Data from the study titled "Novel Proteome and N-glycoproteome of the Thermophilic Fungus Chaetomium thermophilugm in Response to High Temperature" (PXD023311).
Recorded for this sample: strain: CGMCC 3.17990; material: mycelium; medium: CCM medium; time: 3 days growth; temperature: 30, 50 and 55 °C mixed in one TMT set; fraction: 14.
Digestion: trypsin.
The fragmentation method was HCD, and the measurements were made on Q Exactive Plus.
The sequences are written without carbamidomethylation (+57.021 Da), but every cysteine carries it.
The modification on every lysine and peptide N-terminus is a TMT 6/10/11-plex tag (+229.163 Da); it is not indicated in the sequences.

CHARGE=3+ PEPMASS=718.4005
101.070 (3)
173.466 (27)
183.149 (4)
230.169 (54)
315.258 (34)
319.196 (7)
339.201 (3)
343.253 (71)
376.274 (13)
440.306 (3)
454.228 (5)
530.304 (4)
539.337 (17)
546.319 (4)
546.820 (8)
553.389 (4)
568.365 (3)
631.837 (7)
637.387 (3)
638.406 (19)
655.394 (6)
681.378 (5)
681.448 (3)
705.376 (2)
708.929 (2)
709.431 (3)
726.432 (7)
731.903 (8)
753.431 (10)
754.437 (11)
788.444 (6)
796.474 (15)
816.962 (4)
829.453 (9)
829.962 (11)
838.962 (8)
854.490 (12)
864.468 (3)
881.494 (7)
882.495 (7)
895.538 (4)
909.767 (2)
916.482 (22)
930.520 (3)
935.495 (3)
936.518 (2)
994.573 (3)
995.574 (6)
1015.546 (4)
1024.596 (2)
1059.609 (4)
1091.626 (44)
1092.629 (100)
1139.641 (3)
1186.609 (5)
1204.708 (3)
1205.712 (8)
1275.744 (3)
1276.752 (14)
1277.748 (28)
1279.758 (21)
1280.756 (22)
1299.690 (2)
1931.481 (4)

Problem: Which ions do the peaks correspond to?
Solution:
  530.304 y4
  829.453 y7
  916.482 y8
  1015.546 y9
  1186.609 y11
  1299.690 y12
  343.253 b1
  440.306 b2
  568.365 b3
  655.394 b4
  726.432 b5
  854.490 b6
  1024.596 b8
  705.376 y13-H2O++
  637.387 b4-H2O
  315.258 a1
  101.070 imm(Q)
  230.169 tag ion

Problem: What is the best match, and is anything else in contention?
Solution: IPQSAQLGNVSGLENQLR [very strong, 99%]

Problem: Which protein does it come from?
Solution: t-SNARE coiled-coil homology domain-containing protein (CTHT_0048070, G0SAW9, Chaetomium thermophilum), residues 142 to 159.

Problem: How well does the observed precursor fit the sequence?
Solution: That is an error of -0.3 ppm, since the calculated m/z is 718.4007.